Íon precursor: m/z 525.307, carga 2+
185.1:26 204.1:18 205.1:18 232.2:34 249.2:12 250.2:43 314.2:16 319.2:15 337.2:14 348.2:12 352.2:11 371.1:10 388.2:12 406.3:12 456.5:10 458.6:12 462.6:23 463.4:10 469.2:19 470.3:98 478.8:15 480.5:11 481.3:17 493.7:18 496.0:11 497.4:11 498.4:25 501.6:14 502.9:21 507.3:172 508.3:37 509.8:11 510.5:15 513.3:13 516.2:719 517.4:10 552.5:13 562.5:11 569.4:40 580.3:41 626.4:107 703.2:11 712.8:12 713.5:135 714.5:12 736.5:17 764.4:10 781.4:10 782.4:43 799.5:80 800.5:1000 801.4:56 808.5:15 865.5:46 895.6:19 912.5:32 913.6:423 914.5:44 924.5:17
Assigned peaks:
185.1: y1+
470.3: y4+
569.4: y5+
626.4: y6+
713.5: y7+
800.5: y8+
913.6: y9+
250.2: b2+
580.3: b6+
865.5: b9+
782.4: y8-H2O+
232.2: b2-H2O+
516.2: precursor-H2O++
714.5: y7+ isotope
801.4: y8+ isotope
914.5: y9+ isotope
Top candidate: K[+8.0142]ISSGVGVER[+10.0083], 0.99
Modifications: a heavy SILAC label on K1 and a heavy SILAC label on R10; Intensity explained: 77%; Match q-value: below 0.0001; Precursor neutral mass: 1048.599 Da; Residues whose order the peaks leave open: G7-E9

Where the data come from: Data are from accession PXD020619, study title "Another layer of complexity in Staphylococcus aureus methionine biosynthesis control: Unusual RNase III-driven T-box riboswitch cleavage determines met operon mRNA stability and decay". Organism(s): Staphylococcus aureus subsp. aureus str. Newman. Protein cleavage by trypsin. Fragmentation was carried out by CID. MS2 resolution: low (0.5 m/z tolerance).